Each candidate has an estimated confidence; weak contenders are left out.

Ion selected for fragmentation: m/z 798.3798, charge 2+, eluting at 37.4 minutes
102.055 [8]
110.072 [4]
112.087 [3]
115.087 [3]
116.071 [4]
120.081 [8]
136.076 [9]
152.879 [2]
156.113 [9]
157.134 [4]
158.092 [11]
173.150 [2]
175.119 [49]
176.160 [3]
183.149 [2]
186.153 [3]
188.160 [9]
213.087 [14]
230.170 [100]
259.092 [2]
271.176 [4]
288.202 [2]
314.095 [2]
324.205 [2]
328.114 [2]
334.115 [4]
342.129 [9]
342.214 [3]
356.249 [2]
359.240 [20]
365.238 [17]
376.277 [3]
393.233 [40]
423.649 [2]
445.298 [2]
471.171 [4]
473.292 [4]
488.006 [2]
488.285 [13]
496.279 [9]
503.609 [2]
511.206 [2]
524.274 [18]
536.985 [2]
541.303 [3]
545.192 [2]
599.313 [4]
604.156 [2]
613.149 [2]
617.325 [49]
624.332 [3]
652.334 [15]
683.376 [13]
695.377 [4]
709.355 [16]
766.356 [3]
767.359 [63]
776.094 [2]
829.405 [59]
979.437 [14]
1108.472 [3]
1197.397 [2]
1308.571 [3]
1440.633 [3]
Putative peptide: (tmt)-YMQDPDEEALR (99%)
Modifications: a TMT 6/10/11-plex tag on the N-terminus
Matched intensity: 80%
Bond coverage: 9 of 10
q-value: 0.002
Organism: Mus musculus
Specificity: one end was not made by the enzyme
Stretches of unproven order: P5-D6
Peak annotations: 102.055: immonium E | 112.087: immonium R-NH3 | 136.076: immonium Y | 158.092: y1-NH3 | 175.119: y1 | 213.087: internal-DP | 230.170: tag ion | 259.092: internal-EE | 271.176: y2-NH3 | 288.202: y2 | 328.114: internal-DPD | 342.129: internal-PDE | 342.214: y3-NH3 | 359.240: y3 | 365.238: a1 | 393.233: b1 | 471.171: internal-PDEE | 488.285: y4 | 496.279: a2 | 524.274: b2 | 599.313: y5-H2O | 617.325: y5 | 624.332: a3 | 652.334: b3 | 767.359: b4 | 829.405: y7 | 979.437: b6 | 1108.472: b7 | 1308.571: b9

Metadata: The biological source of the sample is Mus musculus. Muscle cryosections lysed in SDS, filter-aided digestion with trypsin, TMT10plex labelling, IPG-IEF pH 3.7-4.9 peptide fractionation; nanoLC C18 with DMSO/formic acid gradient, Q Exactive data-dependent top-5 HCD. Sample details: strain: C57BL/6 background; material: tibialis anterior muscle; health: mixed: healthy and Duchenne muscular dystrophy models; multiplexed genotypes: wild type, mdx, mdx52 (3 mice each); fraction: IEF fraction 08. The proteins were cleaved with trypsin. Fragmentation was carried out by HCD, with Q Exactive as the instrument.